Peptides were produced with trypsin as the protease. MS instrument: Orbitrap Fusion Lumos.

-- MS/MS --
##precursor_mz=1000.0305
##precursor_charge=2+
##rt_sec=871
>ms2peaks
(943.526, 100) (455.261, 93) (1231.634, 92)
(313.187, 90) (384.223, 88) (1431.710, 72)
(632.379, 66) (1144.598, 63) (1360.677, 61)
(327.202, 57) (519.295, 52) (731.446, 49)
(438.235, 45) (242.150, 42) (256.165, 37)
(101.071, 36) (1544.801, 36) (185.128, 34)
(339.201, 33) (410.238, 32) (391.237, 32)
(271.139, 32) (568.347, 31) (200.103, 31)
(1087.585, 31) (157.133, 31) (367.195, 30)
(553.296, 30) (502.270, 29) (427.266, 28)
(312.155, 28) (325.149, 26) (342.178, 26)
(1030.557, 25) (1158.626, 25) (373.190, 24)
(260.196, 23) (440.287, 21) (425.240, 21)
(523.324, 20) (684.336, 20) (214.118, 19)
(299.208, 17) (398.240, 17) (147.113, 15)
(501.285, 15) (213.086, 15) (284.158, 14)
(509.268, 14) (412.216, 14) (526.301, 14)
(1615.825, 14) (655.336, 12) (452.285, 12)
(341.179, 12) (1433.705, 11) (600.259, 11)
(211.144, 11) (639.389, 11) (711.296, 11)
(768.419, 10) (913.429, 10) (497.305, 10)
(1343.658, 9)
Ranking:
1. ALQAALAESGGSPDVLQMLK | 99%
Mods: none
Formula: C86H147N23O29S
Monoisotopic mass: 1998.0456 Da
Precursor error: +0.4 ppm
Intensity explained: 80%
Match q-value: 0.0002
Observed mass: 1998.046 Da
Peaks accounted for: y1+ = 147.113, y2+ = 260.196, y3+ = 391.237, y4+ = 519.295, y5+ = 632.379, y6+ = 731.446, y8+ = 943.526, y9+ = 1030.557, y10+ = 1087.585, y11+ = 1144.598, y12+ = 1231.634, y13+ = 1360.677, y14+ = 1431.710, y15+ = 1544.801, y16+ = 1615.825, b2+ = 185.128, b3+ = 313.187, b4+ = 384.223, b5+ = 455.261, b6+ = 568.347, b8+ = 768.419, y4-H2O+ = 501.285, y4-NH3+ = 502.270, y13-NH3+ = 1343.658, b4-NH3+ = 367.195, b5-NH3+ = 438.235, a2+ = 157.133, a5+ = 427.266, int(QA) = 200.103, int(PD) = 213.086, int(LQ) = 242.150, int(AAL) = 256.165, int(QAA) = 271.139, int(PDV) = 312.155, int(AALA) = 327.202, int(LQM) = 373.190, int(PDVL) = 425.240, int(PDVLQ) = 553.296, int(PDVLQM) = 684.336, Q immonium = 101.071